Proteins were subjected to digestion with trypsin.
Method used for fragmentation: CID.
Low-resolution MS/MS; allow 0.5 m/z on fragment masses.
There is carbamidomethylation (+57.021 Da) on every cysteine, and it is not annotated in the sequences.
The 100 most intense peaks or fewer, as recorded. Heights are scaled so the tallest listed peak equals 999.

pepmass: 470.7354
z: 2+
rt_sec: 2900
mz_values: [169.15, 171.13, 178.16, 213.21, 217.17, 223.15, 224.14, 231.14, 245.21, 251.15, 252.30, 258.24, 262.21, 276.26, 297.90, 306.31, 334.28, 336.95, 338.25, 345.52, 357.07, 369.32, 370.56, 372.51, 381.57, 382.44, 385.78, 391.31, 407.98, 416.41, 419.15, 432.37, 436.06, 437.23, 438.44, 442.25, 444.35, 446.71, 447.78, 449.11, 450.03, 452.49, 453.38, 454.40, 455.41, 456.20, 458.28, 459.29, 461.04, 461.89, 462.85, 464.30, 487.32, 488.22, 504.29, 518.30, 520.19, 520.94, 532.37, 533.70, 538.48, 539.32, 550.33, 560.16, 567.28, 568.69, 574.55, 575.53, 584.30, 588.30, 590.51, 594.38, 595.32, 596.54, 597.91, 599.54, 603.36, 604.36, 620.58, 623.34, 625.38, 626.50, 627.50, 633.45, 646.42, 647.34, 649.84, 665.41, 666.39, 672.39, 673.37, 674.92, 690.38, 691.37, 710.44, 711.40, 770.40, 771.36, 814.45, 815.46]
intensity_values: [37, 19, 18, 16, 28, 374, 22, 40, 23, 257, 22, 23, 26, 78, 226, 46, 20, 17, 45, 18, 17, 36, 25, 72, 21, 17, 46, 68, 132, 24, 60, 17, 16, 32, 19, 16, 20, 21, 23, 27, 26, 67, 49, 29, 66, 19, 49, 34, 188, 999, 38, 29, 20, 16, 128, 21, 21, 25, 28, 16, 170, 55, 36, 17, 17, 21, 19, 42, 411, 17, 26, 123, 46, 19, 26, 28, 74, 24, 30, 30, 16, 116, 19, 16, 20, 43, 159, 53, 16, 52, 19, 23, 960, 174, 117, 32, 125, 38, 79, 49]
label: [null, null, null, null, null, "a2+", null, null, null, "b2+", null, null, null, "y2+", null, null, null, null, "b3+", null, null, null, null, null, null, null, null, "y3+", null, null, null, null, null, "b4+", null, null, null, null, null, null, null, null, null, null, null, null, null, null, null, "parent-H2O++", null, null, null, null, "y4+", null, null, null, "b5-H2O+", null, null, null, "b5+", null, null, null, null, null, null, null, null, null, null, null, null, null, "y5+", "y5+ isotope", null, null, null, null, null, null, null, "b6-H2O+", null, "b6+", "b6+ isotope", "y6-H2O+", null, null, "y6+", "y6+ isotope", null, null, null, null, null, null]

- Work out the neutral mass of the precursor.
  The expression (m/z − 1.00728) × 2 evaluates to 939.456 Da.

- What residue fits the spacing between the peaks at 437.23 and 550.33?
  Difference 113.10, in line with leucine or isoleucine (L/I) (residue mass 113.08).

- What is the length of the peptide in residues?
  The peptide is 8 residues long.

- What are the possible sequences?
    SYSVLDEK: 95%